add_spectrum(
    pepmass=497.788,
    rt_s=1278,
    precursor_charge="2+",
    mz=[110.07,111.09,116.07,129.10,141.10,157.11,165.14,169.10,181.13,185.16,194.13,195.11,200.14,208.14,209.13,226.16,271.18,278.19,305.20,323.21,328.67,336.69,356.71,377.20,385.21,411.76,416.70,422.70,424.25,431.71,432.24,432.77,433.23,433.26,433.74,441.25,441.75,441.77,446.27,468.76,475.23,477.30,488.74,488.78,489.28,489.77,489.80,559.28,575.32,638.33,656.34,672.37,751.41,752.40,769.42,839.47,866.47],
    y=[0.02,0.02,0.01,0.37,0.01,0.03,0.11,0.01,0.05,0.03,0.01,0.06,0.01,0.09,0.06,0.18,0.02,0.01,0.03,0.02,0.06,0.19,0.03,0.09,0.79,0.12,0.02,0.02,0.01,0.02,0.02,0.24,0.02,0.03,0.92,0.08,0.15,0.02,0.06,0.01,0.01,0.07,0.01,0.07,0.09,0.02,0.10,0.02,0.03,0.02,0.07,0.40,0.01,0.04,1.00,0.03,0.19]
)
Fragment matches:
446.27,y4
575.32,y5
672.37,y6
336.69,y6++
769.42,y7
385.21,y7++
866.47,y8
433.74,y8++
226.16,b2
323.21,b3
432.24,b8++
271.18,y2-NH3
751.41,y7-H2O
752.40,y7-NH3
208.14,b2-H2O
209.13,b2-NH3
305.20,b3-H2O
488.78,precursor-H2O++
489.28,precursor-NH3++
195.11,int PP
638.33,int PPEGTR
Interpretation: KPPPEGTRL, 99%
Modifications: none; Calculated mass: 993.5607 Da; Matched intensity: 69%; Backbone bonds with an ion: 6 of 8; Organism: Homo sapiens; Neutral mass: 993.561 Da

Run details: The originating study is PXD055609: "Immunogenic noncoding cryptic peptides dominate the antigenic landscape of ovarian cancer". The biological source of the sample is Homo sapiens. The study asks whether HLA class I presents immunogenic cryptic peptides from noncoding genomic regions in ovarian cancer. HLA-I immunopeptidomics combined with RNA sequencing was applied to five metastatic ovarian tumors, and prioritized cryptic peptides were tested for stimulation of autologous CD8+ T cells. Sample conditions: clinical group: metastatic ovarian cancer; extract: HLA class I immunopeptidome. Keep in mind that nobody digested this sample with a protease before measuring it. Mass spectrometer: Orbitrap Eclipse. Fragmentation method: HCD.